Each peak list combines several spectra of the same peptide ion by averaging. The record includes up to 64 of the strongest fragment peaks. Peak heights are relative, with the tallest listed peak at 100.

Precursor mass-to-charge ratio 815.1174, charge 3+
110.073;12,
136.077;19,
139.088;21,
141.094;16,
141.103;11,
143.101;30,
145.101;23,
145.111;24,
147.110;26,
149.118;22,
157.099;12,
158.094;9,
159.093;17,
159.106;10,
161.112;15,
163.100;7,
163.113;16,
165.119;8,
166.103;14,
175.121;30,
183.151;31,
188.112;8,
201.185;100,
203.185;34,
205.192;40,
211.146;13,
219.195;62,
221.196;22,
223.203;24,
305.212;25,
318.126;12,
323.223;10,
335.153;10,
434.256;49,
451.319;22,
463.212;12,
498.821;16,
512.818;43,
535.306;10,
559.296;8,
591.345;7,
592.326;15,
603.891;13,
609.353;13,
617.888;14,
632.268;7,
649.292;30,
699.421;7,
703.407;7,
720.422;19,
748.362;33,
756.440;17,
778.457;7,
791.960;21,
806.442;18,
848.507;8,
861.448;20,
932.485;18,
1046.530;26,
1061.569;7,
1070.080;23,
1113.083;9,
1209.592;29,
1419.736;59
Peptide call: [iTRAQ8plex]-ETGK[iTRAQ8plex]PIYNAIVWQC[Carbamidomethyl]R (99%)
Bonds covered: 13 of 14
Order taken from the database: P5-I6
Interpreted peaks: imm. Y (136.08) | y1-NH3 (158.09) | imm. W (159.09) | y1 (175.12) | whole tag (305.21) | y2-NH3 (318.13) | y2 (335.15) | b1 (434.26) | y3 (463.21) | b4++ (512.82) | b2 (535.31) | internal-PIYNA (559.30) | b3 (592.33) | b6++ (617.89) | y4-NH3 (632.27) | y4 (649.29) | b7++ (699.42) | y5 (748.36) | b8++ (756.44) | b9++ (791.96) | b10++ (848.51) | y6 (861.45) | y7 (932.49) | y8 (1046.53) | y9 (1209.59) | y11 (1419.74)

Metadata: Biological source: Escherichia coli. Fragmentation mode: HCD.